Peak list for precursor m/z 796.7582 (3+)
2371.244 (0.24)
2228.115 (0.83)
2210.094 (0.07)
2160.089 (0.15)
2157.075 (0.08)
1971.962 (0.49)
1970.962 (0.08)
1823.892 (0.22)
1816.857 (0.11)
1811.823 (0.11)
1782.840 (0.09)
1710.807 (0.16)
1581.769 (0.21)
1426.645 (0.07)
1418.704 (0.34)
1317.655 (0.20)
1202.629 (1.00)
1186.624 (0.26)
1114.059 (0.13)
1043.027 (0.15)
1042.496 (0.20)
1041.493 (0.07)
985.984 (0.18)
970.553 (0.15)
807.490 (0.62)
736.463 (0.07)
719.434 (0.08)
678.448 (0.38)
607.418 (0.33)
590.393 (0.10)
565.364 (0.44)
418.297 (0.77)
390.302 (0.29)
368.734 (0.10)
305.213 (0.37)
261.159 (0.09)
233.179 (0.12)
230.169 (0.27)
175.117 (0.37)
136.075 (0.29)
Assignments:
| m/z | ion |
|---|---|
| 136.075 | imm(Y) |
| 175.117 | y1+ |
| 261.159 | internal-FL |
| 305.213 | cleaved tag |
| 368.734 | y3++ |
| 390.302 | a1+ |
| 418.297 | b1+ |
| 565.364 | b2+ |
| 590.393 | y2-NH3+ |
| 607.418 | y2+ |
| 678.448 | b3+ |
| 719.434 | y3-NH3+ |
| 736.463 | y3+ |
| 807.490 | b4+ |
| 970.553 | b5+ |
| 985.984 | y13++ |
| 1186.624 | b7+ |
| 1202.629 | y7+ |
| 1317.655 | y8+ |
| 1418.704 | y9+ |
| 1581.769 | y10+ |
| 1710.807 | y11+ |
| 1823.892 | y12+ |
| 1970.962 | y13+ |
Candidate: [TMTpro]-LFLEYTDSSYEEK[TMTpro]R - 99%
Calculated monoisotopic mass: 2387.2506 Da
Precursor mass error: +0.9 ppm
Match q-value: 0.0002
Protein's organism: Mus musculus
Neutral mass: 2387.253 Da

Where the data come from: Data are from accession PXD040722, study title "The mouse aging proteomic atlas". Taxon: Mus musculus. The digest was prepared with trypsin. Spectra were acquired on Orbitrap Fusion Lumos.